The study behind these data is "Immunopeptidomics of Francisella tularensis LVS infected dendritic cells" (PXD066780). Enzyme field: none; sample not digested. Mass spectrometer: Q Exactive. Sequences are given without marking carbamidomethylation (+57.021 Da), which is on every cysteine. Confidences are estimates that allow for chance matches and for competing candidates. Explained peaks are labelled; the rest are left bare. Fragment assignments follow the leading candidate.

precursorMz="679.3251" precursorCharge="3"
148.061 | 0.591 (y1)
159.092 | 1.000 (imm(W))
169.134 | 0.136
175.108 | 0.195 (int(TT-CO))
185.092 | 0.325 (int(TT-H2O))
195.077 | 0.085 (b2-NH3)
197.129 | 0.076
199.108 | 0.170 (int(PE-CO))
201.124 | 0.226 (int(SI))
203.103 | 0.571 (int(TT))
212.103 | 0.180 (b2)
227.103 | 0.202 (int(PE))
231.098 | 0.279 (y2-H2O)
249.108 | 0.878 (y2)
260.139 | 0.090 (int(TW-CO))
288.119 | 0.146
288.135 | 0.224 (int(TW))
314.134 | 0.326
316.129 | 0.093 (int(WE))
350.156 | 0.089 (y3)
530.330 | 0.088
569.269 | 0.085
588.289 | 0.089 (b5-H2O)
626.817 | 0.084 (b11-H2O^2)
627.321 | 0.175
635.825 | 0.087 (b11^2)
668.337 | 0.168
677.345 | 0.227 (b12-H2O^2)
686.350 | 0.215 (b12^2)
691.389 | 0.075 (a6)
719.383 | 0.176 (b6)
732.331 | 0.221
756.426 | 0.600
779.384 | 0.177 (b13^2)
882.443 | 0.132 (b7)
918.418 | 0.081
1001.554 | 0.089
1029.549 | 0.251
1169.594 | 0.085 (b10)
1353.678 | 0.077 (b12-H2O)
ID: NPEKHIYSSITTWETTE
Estimated confidence: 0.99
Other candidates: n/a
Mods: none; Calculated mass: 2034.9535 Da; Bond coverage: 10 of 16; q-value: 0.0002; Organism: Mus musculus